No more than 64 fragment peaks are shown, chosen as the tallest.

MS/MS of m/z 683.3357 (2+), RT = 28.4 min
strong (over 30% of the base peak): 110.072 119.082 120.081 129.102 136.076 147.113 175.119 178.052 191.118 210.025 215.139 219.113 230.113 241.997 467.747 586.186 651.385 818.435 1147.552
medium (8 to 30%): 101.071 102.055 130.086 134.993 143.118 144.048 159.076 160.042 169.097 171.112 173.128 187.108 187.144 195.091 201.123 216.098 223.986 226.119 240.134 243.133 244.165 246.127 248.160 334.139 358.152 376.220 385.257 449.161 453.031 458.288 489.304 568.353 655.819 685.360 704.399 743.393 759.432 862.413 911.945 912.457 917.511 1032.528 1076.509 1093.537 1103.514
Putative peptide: AFDDVNSQLQTK
P(correct): 0.99
Modifications: none | Chemical formula: C58H92N16O22 | Theoretical neutral mass: 1364.6572 Da | Matched intensity: 35% | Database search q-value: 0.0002 | Residues the ladder does not order: A1-F2, S7-Q8
Assignments: 101.071 Imm-Q, 120.081 Imm-F, 129.102 y1-H2O, 130.086 y1-NH3, 147.113 y1, 191.118 a2, 219.113 b2, 248.160 y2, 334.139 b3, 376.220 y3, 449.161 b4, 489.304 y4, 704.399 y6, 818.435 y7, 917.511 y8, 1032.528 y9, 1147.552 y10

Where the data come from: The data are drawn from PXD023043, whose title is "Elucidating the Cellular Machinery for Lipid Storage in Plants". Sample source (organism): Nicotiana benthamiana. Sample conditions: material: leaf GFP affinity capture eluate; extract: GFP-Trap pull-down, in-gel trypsin digest. The proteins had been digested by trypsin. Tandem mass spectra were obtained on Q Exactive.